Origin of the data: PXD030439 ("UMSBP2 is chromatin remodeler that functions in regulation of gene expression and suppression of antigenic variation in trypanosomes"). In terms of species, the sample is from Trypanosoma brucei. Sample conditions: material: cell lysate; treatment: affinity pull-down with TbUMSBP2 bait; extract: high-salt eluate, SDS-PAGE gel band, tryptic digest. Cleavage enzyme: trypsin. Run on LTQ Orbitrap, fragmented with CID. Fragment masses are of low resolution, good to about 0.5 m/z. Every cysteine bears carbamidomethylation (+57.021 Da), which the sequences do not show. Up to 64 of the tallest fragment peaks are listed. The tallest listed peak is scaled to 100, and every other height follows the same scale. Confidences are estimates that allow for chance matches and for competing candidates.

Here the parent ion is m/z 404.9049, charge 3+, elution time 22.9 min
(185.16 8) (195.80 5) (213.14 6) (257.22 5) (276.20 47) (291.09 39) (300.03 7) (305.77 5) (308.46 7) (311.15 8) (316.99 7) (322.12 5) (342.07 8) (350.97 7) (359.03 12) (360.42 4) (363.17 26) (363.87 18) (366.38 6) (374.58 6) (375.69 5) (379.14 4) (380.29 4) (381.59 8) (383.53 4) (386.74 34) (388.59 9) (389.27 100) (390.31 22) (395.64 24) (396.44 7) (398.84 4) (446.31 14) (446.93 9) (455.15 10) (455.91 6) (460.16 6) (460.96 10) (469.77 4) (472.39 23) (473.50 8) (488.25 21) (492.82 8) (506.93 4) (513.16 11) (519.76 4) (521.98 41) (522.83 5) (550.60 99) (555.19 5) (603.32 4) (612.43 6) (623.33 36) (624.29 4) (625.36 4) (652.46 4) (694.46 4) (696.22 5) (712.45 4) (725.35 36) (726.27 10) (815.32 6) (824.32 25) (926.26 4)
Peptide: LGVKDPDVITR - high
PTMs: none
Chemical formula: C53H93N15O17
Monoisotopic mass: 1211.6874 Da
Intensity explained: 54%
Cleavages seen: 10 of 10
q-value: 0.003
Observed mass: 1211.693 Da
Assigned peaks: 257.22 (b5++); 276.20 (y2+); 305.77 (b6++); 363.17 (b7++); 389.27 (y3+); 390.31 (y3+ iso1); 472.39 (y8++); 488.25 (y4+); 513.16 (b5+); 519.76 (b10++); 521.98 (y9++); 550.60 (y10++); 603.32 (y5+); 725.35 (b7+); 726.27 (b7+ iso1); 815.32 (y7+); 824.32 (b8+)